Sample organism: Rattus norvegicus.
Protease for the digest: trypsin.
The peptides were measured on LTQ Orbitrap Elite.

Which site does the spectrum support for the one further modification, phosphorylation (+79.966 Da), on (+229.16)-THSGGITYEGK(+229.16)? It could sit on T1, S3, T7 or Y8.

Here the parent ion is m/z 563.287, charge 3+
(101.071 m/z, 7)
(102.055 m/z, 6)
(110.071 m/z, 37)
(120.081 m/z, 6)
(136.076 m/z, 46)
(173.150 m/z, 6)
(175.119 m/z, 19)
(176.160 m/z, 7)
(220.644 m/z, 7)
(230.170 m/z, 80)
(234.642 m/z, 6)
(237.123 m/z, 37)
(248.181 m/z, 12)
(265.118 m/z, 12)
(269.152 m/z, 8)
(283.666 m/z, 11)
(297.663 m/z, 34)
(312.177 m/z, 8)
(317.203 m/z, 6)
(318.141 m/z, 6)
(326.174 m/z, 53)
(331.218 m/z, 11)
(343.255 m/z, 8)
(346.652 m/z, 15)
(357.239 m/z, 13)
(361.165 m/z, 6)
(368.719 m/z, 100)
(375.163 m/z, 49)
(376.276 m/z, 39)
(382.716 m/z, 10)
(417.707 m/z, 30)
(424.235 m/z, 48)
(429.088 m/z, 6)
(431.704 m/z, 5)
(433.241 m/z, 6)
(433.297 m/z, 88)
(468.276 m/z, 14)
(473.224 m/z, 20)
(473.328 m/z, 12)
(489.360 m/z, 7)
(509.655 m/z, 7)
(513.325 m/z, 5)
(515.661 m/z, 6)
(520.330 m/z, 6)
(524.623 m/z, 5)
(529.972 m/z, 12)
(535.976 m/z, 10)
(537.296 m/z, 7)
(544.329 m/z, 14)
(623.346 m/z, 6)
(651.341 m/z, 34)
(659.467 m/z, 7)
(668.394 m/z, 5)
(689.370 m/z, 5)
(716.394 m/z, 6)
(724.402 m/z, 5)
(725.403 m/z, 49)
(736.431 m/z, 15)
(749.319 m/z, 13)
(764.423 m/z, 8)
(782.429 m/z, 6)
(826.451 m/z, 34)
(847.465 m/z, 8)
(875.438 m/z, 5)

Ion evidence (b2²⁺ at 234.642, b1 at 331.218 and b2 at 468.276) fits S3, not T1. What is seen for b4²⁺ at 346.652, b5²⁺ at 375.163 and y5 at 826.451 fits S3 and does not fit T7. Supporting ion data: b5²⁺ at 375.163, y4 at 725.403 and y5 at 826.451. Fit: S3, not Y8. S3 is the modified position, so the peptide reads (+229.16)-THS(+79.97)GGITYEGK(+229.16).

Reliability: secure
Peaks accounted for: imm E = 102.055 | imm H = 110.071 | imm Y = 136.076 | tag ion = 230.170 | b2²⁺ = 234.642 | TY-CO internal = 237.123 | TY internal = 265.118 | b3-H3PO4²⁺ = 269.152 | b4-H3PO4²⁺ = 297.663 | b3²⁺ = 318.141 | b5-H3PO4²⁺ = 326.174 | b1 = 331.218 | b4²⁺ = 346.652 | b5²⁺ = 375.163 | y1 = 376.276 | b6-H3PO4²⁺ = 382.716 | b6²⁺ = 431.704 | b7-H3PO4²⁺ = 433.241 | y2 = 433.297 | b2 = 468.276 | b7-H2O²⁺ = 473.224 | b3-H3PO4 = 537.296 | y3-H2O = 544.329 | b5-H3PO4 = 651.341 | y4 = 725.403 | b5 = 749.319 | b6-H3PO4 = 764.423 | y5 = 826.451